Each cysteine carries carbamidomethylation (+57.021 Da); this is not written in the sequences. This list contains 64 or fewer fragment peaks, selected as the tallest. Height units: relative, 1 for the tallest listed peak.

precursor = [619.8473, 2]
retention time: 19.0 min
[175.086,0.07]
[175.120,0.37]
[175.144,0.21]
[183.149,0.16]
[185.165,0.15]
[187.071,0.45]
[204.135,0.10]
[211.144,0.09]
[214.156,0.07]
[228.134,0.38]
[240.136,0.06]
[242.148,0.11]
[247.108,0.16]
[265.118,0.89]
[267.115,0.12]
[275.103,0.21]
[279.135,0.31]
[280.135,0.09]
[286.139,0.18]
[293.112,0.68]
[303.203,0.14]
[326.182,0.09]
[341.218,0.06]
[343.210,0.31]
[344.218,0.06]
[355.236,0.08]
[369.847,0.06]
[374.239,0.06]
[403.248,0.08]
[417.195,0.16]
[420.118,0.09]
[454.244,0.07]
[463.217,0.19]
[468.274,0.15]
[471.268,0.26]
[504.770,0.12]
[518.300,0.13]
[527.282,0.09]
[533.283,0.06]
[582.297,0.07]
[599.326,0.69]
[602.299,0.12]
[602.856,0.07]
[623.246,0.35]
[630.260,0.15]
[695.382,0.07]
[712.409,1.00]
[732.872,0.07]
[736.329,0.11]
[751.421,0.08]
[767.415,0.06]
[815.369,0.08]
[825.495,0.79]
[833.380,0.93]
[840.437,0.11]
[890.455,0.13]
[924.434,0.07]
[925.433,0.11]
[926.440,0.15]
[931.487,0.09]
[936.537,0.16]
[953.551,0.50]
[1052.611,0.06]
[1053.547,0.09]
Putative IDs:
1) GEVQLLQQPAR (confident)
Chemical formula: C53H91N17O17
Bonds covered: 8 of 10
Identified fragments: 175.120 y1, 343.210 y3, 471.268 y4, 599.326 y5, 712.409 y6, 825.495 y7, 953.551 y8, 1052.611 y9, 187.071 b2, 286.139 b3, 527.282 b5, 326.182 y3-NH3, 454.244 y4-NH3, 582.297 y5-NH3, 695.382 y6-NH3, 518.300 y9-NH3++, 341.218 VQL internal, 355.236 QLL internal

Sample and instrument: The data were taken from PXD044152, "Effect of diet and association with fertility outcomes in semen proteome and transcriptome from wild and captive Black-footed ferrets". The biological source of the sample is Mustela nigripes. Recorded for this sample: material: semen (pooled by diet group); method: C18 nanoLC 60 min, Orbitrap Exploris 480, data-dependent acquisition. The peptides come from proteins digested with trypsin.